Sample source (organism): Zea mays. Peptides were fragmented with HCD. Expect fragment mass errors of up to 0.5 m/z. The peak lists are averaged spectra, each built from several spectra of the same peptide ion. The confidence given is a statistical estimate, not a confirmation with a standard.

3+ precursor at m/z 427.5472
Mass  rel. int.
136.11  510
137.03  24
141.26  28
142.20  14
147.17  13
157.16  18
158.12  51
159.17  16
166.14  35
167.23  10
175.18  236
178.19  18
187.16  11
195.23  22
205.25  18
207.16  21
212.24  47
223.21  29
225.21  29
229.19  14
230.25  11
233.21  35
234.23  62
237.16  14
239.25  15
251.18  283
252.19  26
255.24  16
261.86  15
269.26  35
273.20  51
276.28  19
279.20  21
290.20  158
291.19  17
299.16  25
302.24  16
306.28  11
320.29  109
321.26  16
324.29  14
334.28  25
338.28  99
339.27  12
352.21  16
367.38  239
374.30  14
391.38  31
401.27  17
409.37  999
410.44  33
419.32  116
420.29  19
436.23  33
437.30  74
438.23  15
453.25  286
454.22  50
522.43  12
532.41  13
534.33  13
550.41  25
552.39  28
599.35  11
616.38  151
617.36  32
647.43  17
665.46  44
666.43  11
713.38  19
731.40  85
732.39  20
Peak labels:
136.11  immonium Y
158.12  y1-NH3
175.18  y1
223.21  a2
233.21  b2-H2O
251.18  b2
273.20  y2-NH3
290.20  y2
320.29  b3-H2O
338.28  b3
409.37  a4
419.32  b4-H2O
420.29  b4-H2O iso1
436.23  y3-NH3
437.30  b4
438.23  b4 iso1
453.25  y3
454.22  y3 iso1
550.41  b5
616.38  y4
617.36  y4 iso1
665.46  b6
666.43  b6 iso1
731.40  y5
732.39  y5 iso1
Interpretation: LHSVLDYYDR
Conf.: 99%
Mods: none | Molecular formula: C58H85N15O18 | Monoisotopic mass: 1279.6197 Da | Matched intensity: 75% | Order not fixed by the main ion series: L1-H2